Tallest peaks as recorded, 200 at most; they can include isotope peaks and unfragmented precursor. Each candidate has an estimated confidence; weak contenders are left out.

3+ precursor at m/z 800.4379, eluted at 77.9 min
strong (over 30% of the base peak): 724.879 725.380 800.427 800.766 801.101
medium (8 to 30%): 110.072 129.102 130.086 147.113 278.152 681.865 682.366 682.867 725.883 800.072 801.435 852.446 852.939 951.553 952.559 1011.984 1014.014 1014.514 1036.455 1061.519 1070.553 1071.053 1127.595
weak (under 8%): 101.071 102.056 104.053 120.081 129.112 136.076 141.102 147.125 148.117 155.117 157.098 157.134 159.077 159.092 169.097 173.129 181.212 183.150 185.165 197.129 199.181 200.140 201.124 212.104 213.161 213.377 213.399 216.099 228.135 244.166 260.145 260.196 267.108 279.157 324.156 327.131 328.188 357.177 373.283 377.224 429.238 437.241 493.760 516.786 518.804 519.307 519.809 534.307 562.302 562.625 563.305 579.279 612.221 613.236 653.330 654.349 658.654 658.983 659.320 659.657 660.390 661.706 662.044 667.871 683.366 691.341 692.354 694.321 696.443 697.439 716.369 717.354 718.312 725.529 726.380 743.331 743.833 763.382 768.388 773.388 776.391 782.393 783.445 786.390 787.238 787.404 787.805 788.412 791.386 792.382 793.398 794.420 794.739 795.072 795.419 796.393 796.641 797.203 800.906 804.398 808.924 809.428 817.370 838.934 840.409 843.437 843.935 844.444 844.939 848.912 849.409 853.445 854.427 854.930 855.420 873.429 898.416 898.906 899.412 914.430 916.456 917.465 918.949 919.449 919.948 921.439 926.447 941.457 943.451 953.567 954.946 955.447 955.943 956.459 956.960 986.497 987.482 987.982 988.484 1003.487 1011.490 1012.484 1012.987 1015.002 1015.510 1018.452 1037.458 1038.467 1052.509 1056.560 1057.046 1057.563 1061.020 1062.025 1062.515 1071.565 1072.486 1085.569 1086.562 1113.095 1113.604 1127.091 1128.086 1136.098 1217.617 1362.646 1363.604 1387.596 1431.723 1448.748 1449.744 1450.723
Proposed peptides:
#1 SLSEQRRYSLIDPASPPELLK: 0.90
Chemical formula: C106H175N29O34
Calculated mass: 2398.2856 Da
Error: +2.6 ppm
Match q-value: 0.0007
Measured neutral mass: 2398.292 Da
What each peak is:
147.113 → y1
260.196 → y2
373.283 → y3
951.553 → y9
201.124 → b2
429.238 → b7 2+
1448.748 → b12
724.879 → b12 2+
808.924 → b14 2+
852.446 → b15 2+
1014.014 → b18 2+
1070.553 → b19 2+
1127.091 → b20 2+
129.102 → y1-H2O
130.086 → y1-NH3
1003.487 → b8-NH3
1431.723 → b12-NH3
716.369 → b12-NH3 2+
843.437 → b15-H2O 2+
173.129 → a2
141.102 → int(PA-CO)
159.077 → int(AS)
169.097 → int(PA)
324.156 → int(PPE)
437.241 → int(PPEL)
563.305 → int(RRYS)
579.279 → int(PASPPE)
101.071 → immonium Q
102.056 → immonium E
129.112 → immonium R
136.076 → immonium Y
148.117 → y1 isotope
725.380 → b12 2+ isotope
725.883 → b12 2+ 2nd isotope
726.380 → b12 2+ 3rd isotope
809.428 → b14 2+ isotope
843.935 → b15-H2O 2+ isotope
952.559 → y9 isotope
953.567 → y9 2nd isotope
1014.514 → b18 2+ isotope
1071.053 → b19 2+ isotope
1127.595 → b20 2+ isotope
1128.086 → b20 2+ 2nd isotope
1449.744 → b12 isotope

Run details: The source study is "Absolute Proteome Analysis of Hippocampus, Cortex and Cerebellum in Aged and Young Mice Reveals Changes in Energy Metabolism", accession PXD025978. Derived from Mus musculus. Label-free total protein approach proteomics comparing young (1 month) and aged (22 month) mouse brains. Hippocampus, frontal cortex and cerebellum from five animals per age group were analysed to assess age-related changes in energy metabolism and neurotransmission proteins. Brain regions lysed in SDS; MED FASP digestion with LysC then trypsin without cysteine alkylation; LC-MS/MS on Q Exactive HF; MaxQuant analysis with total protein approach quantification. Experimental condition: strain: C57BL/10J; extract: SDS lysate, MED FASP LysC and trypsin digest. The proteins had been digested by trypsin. Which instrument and fragmentation? Q Exactive HF and HCD.